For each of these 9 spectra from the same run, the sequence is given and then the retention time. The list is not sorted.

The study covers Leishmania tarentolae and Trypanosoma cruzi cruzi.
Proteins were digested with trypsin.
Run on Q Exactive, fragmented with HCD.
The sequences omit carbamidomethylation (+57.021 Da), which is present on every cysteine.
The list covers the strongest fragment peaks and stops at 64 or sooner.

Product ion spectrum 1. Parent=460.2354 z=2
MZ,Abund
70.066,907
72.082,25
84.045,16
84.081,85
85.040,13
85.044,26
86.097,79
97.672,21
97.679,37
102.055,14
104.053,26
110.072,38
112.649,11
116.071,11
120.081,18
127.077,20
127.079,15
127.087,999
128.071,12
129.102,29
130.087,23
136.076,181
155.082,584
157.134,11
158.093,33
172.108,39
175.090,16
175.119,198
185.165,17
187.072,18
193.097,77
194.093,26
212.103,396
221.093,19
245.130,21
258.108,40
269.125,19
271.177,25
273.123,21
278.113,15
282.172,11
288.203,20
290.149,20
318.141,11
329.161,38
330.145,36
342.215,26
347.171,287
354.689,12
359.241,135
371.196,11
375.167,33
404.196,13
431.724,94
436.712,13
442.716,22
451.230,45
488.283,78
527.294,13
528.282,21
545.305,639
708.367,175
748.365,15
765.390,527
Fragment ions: 127.087 a2, 70.066 P immonium, 545.305 y5, 155.082 b2, 765.390 y7, 212.103 b3, 347.171 a4, 175.119 y1, 136.076 Y immonium, 708.367 y6, 359.241 y3, 431.724 y8^2, 86.097 L/I immonium, 488.283 y4, 193.097 int. GY-CO, 451.230 precursor-H2O^2, 258.108 int. GEA, 375.167 b4, 158.093 y1-NH3, 342.215 y3-NH3, 194.093 b3-H2O, 271.177 y2-NH3, 528.282 y5-NH3, 288.203 y2, 221.093 int. GY, 187.072 int. GE, 84.045 E-H2O immonium, 748.365 y7-NH3, 278.113 int. GYG, 102.055 E immonium, 527.294 y5-H2O, 354.689 y6^2
Sequences that fit: {"GPGYGEALR": "confident"}
RT: 52.1 min

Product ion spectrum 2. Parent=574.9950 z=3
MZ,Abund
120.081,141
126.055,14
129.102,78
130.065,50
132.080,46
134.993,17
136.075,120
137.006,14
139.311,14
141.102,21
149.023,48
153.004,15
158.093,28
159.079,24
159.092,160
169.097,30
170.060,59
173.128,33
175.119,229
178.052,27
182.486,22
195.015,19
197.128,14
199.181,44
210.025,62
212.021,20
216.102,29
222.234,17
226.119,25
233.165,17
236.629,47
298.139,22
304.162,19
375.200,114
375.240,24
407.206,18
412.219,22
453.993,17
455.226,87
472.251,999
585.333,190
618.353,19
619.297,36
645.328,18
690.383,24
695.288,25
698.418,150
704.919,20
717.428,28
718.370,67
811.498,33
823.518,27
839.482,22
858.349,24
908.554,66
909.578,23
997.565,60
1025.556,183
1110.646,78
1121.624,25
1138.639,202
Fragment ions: 472.251 y4, 175.119 y1, 1138.639 b9, 585.333 y5, 1025.556 b8, 159.092 W immonium, 698.418 y6, 120.081 F immonium, 375.200 y3, 455.226 y4-NH3, 1110.646 a9, 718.370 b5, 908.554 y8, 997.565 a8, 236.629 y4^2, 619.297 b4, 811.498 y7, 169.097 int. PA, 158.093 y1-NH3, 1121.624 b9-NH3, 298.139 int. PAE, 141.102 int. PA-CO, 304.162 y2, 197.128 int. VP
Sequences that fit: {"WEFRVPPLLIPAER": "confident"}
RT: 134.7 min

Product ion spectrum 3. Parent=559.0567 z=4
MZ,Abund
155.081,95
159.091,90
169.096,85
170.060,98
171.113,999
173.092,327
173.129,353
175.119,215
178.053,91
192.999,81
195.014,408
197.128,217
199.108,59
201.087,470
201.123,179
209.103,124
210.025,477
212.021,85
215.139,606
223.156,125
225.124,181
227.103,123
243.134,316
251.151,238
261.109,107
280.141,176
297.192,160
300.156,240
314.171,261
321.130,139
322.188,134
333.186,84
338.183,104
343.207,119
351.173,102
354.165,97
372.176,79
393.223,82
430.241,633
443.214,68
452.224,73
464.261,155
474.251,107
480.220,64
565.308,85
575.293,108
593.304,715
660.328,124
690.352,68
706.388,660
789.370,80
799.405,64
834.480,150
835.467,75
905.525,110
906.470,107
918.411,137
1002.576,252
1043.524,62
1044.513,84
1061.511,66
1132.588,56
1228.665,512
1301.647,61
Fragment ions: 171.113 b2, 593.304 y5, 706.388 y6, 430.241 y4, 1228.665 y11, 314.171 int. AEL, 1002.576 y9, 300.156 b3, 175.119 y1, 280.141 int. AAH, 297.192 int. PAK, 834.480 y7, 322.188 int. AHL, 905.525 y8, 575.293 y5-H2O, 354.165 int. ELE-H2O, 333.186 y3, 393.223 int. AAHL, 372.176 int. ELE, 443.214 int. AELE
Sequences that fit: {"VAELEAAAHLPEPAKLYPGTR": "confident"}
RT: 102.2 min

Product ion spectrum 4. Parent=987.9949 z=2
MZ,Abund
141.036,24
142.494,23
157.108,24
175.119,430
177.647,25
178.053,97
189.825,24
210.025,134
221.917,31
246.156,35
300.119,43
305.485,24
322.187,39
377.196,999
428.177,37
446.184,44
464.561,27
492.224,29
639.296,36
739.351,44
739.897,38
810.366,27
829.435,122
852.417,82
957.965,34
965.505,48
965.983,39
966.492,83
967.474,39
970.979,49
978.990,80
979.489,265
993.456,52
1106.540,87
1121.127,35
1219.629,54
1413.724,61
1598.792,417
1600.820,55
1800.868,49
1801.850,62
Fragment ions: 377.196 y3, 175.119 y1, 1598.792 b15, 979.489 precursor-NH3^2, 829.435 y15^2, 1106.540 y9-NH3, 852.417 b9, 978.990 precursor-H2O^2, 1219.629 y10-NH3, 993.456 y8-NH3, 1800.868 b17, 965.505 b10, 446.184 b5, 300.119 b3-H2O, 428.177 b5-H2O, 639.296 y5, 246.156 y2, 492.224 y4, 157.108 y1-H2O
Sequences that fit: {"STEAGVGHLLTNRFDMAR": "confident"}
RT: 96.8 min

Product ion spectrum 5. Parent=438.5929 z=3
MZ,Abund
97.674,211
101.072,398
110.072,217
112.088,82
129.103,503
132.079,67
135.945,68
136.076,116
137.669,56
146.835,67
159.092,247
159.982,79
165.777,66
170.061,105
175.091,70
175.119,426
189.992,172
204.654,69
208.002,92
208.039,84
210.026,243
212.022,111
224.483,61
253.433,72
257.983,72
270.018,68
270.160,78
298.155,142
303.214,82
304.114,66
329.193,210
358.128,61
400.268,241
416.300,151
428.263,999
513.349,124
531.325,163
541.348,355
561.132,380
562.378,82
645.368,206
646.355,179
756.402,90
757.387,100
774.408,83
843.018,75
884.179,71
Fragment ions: 428.263 b4, 175.119 y1, 101.072 Q immonium, 541.348 b5, 400.268 a4, 329.193 b3, 645.368 y5, 531.325 y4, 416.300 y3, 513.349 a5, 756.402 y6-NH3, 112.088 R-NH3 immonium, 303.214 y2
Sequences that fit: {"RTAVIQNDLKR": "confident"}
RT: 35.6 min

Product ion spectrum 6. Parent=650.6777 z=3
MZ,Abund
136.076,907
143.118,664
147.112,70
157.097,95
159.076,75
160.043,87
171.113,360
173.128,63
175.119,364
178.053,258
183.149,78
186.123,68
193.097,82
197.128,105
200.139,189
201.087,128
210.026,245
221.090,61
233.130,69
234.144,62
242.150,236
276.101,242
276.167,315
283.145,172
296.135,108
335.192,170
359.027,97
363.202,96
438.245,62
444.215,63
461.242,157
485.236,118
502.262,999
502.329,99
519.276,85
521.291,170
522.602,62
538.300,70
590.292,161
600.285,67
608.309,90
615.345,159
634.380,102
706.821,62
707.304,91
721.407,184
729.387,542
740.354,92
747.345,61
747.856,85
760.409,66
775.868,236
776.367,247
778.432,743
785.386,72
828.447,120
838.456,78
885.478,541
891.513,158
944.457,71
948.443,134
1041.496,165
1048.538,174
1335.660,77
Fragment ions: 502.262 y4, 136.076 Y immonium, 729.387 y6, 885.478 y8, 175.119 y1, 276.167 y2, 1048.538 y9, 615.345 y5, 828.447 y7, 485.236 y4-NH3, 1335.660 b11
Sequences that fit: {"KKQEQM(ox)LYGVNIPETR": "confident"}
RT: 75.4 min

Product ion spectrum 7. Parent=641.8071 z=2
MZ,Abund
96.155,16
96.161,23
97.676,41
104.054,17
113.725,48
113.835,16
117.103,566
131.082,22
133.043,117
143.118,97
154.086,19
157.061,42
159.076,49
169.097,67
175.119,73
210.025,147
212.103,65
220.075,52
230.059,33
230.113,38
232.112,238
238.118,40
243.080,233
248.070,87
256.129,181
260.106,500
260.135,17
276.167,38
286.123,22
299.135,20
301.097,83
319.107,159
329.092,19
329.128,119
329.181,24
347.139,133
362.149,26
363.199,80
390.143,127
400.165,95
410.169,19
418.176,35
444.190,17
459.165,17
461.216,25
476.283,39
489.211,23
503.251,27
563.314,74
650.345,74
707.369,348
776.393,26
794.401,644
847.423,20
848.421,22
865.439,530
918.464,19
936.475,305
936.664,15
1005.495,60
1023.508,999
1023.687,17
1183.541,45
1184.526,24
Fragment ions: 1023.508 y11, 794.401 y8, 865.439 y9, 260.106 b2, 707.369 y7, 936.475 y10, 232.112 a2, 319.107 int. CSA, 347.139 b3, 390.143 int. CSAA, 329.128 b3-H2O, 133.043 C(cam) immonium, 400.165 b4-H2O, 248.070 int. CS, 301.097 int. CSA-H2O, 363.199 y3, 650.345 y6, 563.314 y5, 175.119 y1, 212.103 int. SAA-H2O, 1005.495 y11-H2O, 220.075 int. CS-CO, 159.076 int. SA, 1183.541 y12, 476.283 y4, 276.167 y2, 230.113 int. SAA, 418.176 b4, 230.059 int. CS-H2O, 503.251 y11-H2O^2, 776.393 y8-H2O, 461.216 a5, 489.211 b5, 131.082 int. SA-CO, 847.423 y9-H2O, 918.464 y10-H2O
Sequences that fit: {"VCSAASGSSLSTR": "confident"}
RT: 37.4 min

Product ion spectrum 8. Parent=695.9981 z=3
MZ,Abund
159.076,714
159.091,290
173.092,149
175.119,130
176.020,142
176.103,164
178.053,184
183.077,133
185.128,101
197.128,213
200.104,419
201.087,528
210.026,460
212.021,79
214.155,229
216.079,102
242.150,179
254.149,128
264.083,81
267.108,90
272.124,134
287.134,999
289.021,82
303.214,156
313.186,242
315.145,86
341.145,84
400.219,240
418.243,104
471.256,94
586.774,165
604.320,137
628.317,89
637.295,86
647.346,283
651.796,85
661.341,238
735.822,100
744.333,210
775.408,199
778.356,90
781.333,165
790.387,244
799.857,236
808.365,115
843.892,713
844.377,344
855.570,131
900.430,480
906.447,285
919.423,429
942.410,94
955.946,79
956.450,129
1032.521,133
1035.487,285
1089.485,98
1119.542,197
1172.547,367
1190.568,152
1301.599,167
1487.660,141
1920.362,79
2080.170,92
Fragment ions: 287.134 b3, 159.076 b2, 843.892 y13^2, 900.430 y14^2, 200.104 int. AQ, 1172.547 y9, 159.091 W immonium, 906.447 y7, 1035.487 y8, 647.346 y5, 313.186 int. AQL, 400.219 b4, 799.857 y12-NH3^2, 214.155 int. QL-CO, 744.333 y11^2, 775.408 y6, 242.150 int. QL, 1301.599 y10, 586.774 y9^2, 303.214 y2, 1487.660 y11, 956.450 y15-NH3^2+i, 808.365 y12^2, 185.128 int. LA, 735.822 y11-NH3^2, 471.256 b5, 267.108 int. EH, 315.145 int. QW, 955.946 y15-NH3^2
Sequences that fit: {"SAQLAQWEHEMQSQERK": "confident"}
RT: 88.9 min

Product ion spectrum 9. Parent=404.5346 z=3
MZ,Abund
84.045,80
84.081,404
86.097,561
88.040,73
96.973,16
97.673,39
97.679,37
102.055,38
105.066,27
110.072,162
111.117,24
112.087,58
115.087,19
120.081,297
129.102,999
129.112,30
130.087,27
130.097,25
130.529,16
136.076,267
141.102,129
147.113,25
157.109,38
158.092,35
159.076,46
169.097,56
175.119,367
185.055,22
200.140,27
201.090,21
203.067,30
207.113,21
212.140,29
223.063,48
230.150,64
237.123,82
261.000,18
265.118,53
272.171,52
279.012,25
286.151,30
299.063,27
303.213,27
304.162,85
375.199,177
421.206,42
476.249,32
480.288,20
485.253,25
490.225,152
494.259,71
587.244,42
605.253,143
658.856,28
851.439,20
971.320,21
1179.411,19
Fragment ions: 86.097 L/I immonium, 84.081 K-NH3 immonium, 175.119 y1, 136.076 Y immonium, 375.199 y3, 490.225 y4, 605.253 y5, 304.162 y2, 84.045 E-H2O immonium, 88.040 D immonium, 494.259 b4, 230.150 b2, 112.087 R-NH3 immonium, 587.244 y5-H2O, 102.055 E immonium, 157.109 y1-H2O, 158.092 y1-NH3, 476.249 b4-H2O, 286.151 y2-H2O, 129.112 R immonium, 212.140 b2-H2O
Sequences that fit: {"TKTYLDDAER": "confident"}
RT: 44.5 min